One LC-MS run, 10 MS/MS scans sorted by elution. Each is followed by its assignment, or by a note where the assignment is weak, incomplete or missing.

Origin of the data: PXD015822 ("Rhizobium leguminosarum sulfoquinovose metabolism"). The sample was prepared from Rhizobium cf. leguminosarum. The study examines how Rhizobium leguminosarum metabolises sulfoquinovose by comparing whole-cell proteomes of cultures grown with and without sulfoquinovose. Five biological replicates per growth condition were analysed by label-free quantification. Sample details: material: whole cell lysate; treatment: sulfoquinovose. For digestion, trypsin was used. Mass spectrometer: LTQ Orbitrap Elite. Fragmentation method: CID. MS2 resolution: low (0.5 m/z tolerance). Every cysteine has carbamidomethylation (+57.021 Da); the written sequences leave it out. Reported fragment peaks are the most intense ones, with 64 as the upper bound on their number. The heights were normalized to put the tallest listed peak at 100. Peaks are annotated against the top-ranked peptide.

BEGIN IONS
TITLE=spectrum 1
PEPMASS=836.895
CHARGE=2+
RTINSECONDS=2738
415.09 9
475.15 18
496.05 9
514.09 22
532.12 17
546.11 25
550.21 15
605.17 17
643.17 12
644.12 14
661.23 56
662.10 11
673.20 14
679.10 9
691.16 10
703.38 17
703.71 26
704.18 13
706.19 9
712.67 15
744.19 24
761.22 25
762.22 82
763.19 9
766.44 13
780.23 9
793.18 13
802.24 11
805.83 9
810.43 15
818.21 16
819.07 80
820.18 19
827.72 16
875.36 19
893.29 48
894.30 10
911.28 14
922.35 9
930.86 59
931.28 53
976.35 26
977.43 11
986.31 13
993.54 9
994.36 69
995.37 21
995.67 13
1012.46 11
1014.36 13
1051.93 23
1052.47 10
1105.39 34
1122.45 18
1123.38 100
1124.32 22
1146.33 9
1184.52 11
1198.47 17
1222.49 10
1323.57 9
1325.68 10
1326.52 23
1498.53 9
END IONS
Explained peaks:
475.15  y4
546.11  y5
661.23  y6
762.22  y7
893.29  y8
994.36  y9
1123.38  y10
1222.49  y11
1323.57  y12
550.21  b5
679.10  b6
780.23  b7
911.28  b8
1012.46  b9
1198.47  b11
1326.52  b12
1498.53  b14
643.17  y6-H2O
976.35  y9-H2O
532.12  b5-H2O
827.72  precursor-H2O 2+
662.10  y6 13C
763.19  y7 13C
894.30  y8 13C
977.43  y9-H2O 13C
995.37  y9 13C
1124.32  y10 13C
Putative peptide: TFTTVETMTN(deam)AQTAR - 98%

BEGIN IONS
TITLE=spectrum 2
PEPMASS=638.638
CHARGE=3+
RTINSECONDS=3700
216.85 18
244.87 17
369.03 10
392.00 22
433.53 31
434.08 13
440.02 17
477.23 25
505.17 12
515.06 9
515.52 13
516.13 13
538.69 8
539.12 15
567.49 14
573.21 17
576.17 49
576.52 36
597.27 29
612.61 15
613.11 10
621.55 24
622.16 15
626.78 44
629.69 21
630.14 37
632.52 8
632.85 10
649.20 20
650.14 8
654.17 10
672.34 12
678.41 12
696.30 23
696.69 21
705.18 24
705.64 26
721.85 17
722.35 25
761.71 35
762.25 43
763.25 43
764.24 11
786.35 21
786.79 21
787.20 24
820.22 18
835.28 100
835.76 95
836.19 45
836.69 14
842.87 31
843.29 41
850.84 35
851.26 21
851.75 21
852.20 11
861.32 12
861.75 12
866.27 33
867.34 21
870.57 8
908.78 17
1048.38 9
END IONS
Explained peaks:
369.03  y3
440.02  y4
539.12  y5
654.17  y6
866.27  y8
433.53  y8 2+
576.17  y11 2+
705.64  y13 2+
762.25  y14 2+
835.28  y15 2+
908.78  y16 2+
244.87  b2
392.00  b3
505.17  b4
1048.38  b9
573.21  b10 2+
870.57  b16 2+
861.32  b16-H2O 2+
477.23  y9 2+ or a4
632.85  precursor-H2O 3+
867.34  y8 13C
Putative peptide: PFFIEEPTSPDDVAGHR - 99%

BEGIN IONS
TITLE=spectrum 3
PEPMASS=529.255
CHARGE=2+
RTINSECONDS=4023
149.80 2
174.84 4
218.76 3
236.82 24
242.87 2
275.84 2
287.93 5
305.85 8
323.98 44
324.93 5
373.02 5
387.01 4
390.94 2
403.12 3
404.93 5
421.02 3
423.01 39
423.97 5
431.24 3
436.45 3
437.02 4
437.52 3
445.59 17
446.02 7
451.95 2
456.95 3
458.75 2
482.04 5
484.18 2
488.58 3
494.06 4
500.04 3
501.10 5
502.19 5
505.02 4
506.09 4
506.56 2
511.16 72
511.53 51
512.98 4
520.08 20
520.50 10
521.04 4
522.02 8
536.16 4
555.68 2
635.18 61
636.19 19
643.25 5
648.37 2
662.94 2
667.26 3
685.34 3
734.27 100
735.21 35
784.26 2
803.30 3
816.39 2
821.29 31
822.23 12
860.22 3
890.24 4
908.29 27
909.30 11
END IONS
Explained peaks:
236.82  y2
323.98  y3
423.01  y4
536.16  y5
667.26  y6
522.02  b4
635.18  b5
734.27  b6
821.29  b7
908.29  b8
373.02  b3-H2O
505.02  b4-NH3
803.30  b7-H2O
890.24  b8-H2O
445.59  b8-H2O 2+
494.06  a4
520.08  precursor-H2O 2+
423.97  y4 13C
636.19  b5 13C
735.21  b6 13C
822.23  b7 13C
909.30  b8 13C
Putative peptide: KFDMIVSSM - 99%

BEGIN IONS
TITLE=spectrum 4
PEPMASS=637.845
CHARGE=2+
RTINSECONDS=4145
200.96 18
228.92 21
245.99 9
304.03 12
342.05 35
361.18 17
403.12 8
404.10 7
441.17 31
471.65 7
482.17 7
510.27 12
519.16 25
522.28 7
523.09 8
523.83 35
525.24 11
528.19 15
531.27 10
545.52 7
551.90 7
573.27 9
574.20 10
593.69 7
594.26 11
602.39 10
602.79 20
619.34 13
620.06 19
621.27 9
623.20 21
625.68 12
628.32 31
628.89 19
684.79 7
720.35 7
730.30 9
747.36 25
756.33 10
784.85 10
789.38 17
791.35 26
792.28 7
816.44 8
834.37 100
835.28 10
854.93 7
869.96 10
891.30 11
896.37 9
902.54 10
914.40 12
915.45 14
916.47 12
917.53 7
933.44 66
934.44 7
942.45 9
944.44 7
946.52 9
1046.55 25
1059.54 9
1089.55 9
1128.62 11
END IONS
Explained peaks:
245.99  y2
361.18  y3
519.16  y5
747.36  y7
834.37  y8
933.44  y9
1046.55  y10
523.83  y10 2+
228.92  b2
342.05  b3
441.17  b4
528.19  b5
756.33  b7
914.40  b9
1128.62  b11
730.30  y7-NH3
816.44  y8-H2O
915.45  y9-H2O
510.27  b5-H2O
623.20  b6-H2O
896.37  b9-H2O
200.96  a2
628.89  precursor-H2O 2+
835.28  y8 13C
934.44  y9 13C
Putative peptide: DIIVSIN(deam)GTDVK - 98%

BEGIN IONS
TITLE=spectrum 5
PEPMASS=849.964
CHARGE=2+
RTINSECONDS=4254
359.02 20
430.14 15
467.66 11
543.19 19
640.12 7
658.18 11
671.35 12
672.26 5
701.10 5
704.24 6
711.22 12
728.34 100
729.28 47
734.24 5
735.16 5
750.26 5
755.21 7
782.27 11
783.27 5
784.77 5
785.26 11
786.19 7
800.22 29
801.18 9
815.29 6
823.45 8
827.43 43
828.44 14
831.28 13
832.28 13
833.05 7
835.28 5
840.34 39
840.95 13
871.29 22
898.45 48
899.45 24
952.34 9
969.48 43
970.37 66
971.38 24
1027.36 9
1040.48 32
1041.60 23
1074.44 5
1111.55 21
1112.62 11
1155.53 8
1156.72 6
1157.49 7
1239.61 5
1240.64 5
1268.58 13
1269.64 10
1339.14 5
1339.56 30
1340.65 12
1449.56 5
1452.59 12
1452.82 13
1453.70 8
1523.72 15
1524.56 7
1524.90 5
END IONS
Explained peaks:
359.02  y3
430.14  y4
543.19  y5
671.35  y6
728.34  y7
827.43  y8
898.45  y9
969.48  y10
1040.48  y11
1111.55  y12
1239.61  y13
658.18  b6
800.22  b8
871.29  b9
970.37  b10
1027.36  b11
1155.53  b12
1268.58  b13
1339.56  b14
1452.59  b15
1523.72  b16
640.12  b6-H2O
711.22  b7-H2O
782.27  b8-H2O
952.34  b10-H2O
701.10  a7
1240.64  a13
840.34  precursor-H2O 2+
672.26  y6 13C
801.18  b8 13C
828.44  y8 13C
899.45  y9 13C
971.38  b10 13C
1041.60  y11 13C
1112.62  y12 13C
1156.72  b12 13C
1269.64  b13 13C
1340.65  b14 13C
1524.56  b16 13C
Putative peptide: LEESQAAAAVGQIALAR picked at isotope +1 - 99%

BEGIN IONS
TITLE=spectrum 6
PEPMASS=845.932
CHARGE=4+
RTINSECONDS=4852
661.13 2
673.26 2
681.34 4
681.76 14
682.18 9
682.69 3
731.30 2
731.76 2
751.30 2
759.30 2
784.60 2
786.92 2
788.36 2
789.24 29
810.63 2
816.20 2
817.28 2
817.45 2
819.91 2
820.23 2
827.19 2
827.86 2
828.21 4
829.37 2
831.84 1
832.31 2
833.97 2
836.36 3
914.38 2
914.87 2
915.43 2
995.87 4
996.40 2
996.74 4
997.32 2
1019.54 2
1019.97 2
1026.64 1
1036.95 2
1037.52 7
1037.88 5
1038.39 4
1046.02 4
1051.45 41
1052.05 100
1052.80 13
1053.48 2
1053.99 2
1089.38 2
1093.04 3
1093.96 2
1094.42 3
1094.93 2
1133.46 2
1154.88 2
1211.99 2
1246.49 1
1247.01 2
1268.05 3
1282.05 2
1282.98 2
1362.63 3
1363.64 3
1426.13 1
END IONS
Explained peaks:
914.38  y15 2+
1052.80  y17 2+
1051.45  y28 3+
1268.05  b23 2+
731.30  y6-H2O
Putative peptide: N(deam)LPGQAHVAPFSGLYYYVVNSQKPPFSDKR - 30%; else NLPGQAHVAPFSGLYYYVVNSQKPPFSDKR picked at isotope +1 - 20%; else NLPGQAHVAPFSGLYYYVVN(deam)SQKPPFSDKR - 10%; else NLPGQ(deam)AHVAPFSGLYYYVVNSQKPPFSDKR - 10%
Deamidation and a 13C precursor both add about 1 Da.

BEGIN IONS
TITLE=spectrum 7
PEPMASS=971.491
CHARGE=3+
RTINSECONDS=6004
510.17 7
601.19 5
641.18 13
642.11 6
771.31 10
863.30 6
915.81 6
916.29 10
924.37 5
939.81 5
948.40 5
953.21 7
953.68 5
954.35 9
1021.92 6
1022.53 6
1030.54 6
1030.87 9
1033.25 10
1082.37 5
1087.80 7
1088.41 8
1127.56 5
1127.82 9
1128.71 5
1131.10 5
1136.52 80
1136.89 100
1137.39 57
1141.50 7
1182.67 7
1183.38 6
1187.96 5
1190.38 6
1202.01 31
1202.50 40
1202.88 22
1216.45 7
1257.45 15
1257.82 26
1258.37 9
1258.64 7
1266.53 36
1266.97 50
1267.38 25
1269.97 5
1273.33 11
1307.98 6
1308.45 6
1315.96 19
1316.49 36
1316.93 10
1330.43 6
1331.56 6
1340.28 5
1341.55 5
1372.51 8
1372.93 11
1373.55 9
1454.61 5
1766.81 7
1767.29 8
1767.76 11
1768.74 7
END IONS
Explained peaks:
1182.67  y10
1030.87  y18 2+
1136.89  y20 2+
1202.50  y21 2+
1266.97  y22 2+
1316.49  y23 2+
1372.93  y24 2+
510.17  b5
641.18  b6
1082.37  b10
1127.82  y20-H2O 2+
1257.82  y22-H2O 2+
916.29  y16 2+ or b17 2+
642.11  b6 13C
Putative peptide: PALVEMPDQTGPVEHETFAPILYVMK - 90%

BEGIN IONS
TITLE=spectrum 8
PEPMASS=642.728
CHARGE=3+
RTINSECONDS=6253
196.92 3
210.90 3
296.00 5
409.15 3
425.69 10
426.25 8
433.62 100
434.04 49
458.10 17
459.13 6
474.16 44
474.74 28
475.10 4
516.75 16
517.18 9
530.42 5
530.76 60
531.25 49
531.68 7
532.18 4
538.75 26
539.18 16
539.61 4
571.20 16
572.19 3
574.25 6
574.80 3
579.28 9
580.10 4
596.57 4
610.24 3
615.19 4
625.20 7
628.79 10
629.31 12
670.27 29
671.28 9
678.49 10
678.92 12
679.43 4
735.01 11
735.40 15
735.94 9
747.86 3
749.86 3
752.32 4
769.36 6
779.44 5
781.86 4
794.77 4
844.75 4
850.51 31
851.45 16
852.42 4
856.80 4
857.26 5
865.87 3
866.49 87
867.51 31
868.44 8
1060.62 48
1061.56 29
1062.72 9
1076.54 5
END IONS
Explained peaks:
458.10  y4
571.20  y5
670.27  y6
769.36  y7
866.49  y8
433.62  y8 2+
1076.54  y10
538.75  y10 2+
574.25  y11 2+
779.44  b6
850.51  b7
425.69  b7 2+
474.16  b8 2+
1060.62  b9
530.76  b9 2+
579.28  b10 2+
629.31  b11 2+
678.92  b12 2+
735.40  b13 2+
752.32  y7-NH3
459.13  y4 13C
572.19  y5 13C
671.28  y6 13C
851.45  b7 13C
867.51  y8 13C
1061.56  b9 13C
Putative peptide: RPILLWAPIPVVLPGER - 99%

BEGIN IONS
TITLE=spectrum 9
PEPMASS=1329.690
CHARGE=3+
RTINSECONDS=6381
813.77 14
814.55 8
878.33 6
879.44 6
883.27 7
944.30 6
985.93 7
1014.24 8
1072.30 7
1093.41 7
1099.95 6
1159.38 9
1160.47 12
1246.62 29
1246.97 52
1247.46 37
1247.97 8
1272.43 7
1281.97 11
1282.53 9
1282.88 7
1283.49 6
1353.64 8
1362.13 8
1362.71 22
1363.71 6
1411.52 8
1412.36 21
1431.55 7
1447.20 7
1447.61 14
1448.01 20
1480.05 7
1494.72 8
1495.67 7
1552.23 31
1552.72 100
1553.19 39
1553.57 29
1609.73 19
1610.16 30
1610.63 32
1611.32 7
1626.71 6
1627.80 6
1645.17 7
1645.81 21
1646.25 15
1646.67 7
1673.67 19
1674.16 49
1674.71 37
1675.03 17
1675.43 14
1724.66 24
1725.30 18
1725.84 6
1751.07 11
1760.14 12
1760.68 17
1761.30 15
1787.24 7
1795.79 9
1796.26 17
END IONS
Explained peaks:
944.30  y7
1159.38  y10
1626.71  y15
1014.24  y19 2+
1099.95  y21 2+
1246.97  y24 2+
1281.97  y25 2+
1362.13  y26 2+
1447.61  y28 2+
1552.72  y30 2+
1610.16  y31 2+
1645.81  y32 2+
1674.16  y33 2+
1724.66  y34 2+
1760.14  y35 2+
1795.79  y36 2+
1725.30  b36 2+
1761.30  b37 2+
1751.07  y35-H2O 2+
1627.80  y15 13C
Putative peptide: LGLIAATGADPIAVCAPPVTAGTIEPVSALSGAYEDAYKR picked at isotope +1 - 99%

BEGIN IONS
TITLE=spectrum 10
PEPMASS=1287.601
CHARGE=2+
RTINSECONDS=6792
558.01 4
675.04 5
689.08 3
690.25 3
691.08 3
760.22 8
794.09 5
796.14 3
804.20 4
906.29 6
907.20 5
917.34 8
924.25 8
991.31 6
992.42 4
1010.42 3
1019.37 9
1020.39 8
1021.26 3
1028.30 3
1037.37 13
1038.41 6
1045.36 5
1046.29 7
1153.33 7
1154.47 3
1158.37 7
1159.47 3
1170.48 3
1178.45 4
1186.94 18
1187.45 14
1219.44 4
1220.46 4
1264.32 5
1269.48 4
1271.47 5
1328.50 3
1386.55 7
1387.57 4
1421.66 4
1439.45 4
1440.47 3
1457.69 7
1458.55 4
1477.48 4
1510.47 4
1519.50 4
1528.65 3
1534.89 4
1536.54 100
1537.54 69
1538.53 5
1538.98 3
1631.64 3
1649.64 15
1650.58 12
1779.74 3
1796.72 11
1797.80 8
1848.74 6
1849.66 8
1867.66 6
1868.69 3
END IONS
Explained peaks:
794.09  y6
1153.33  y9
1439.45  y12
1536.54  y13
1649.64  y14
1796.72  y15
1867.66  y16
1158.37  y20 2+
924.25  b8
1037.37  b9
1779.74  b16
1264.32  y10-NH3
1519.50  y13-NH3
1631.64  y14-H2O
1849.66  y16-H2O
689.08  b6-NH3
760.22  b7-NH3
906.29  b8-H2O
1019.37  b9-H2O
1038.41  b9 13C
1154.47  y9 13C
1440.47  y12 13C
1537.54  y13 13C
1650.58  y14 13C
1797.80  y15 13C
1868.69  y16 13C
Putative peptide: QEYTALAFIPGTQPFDMFDPER picked at isotope +1 - 90%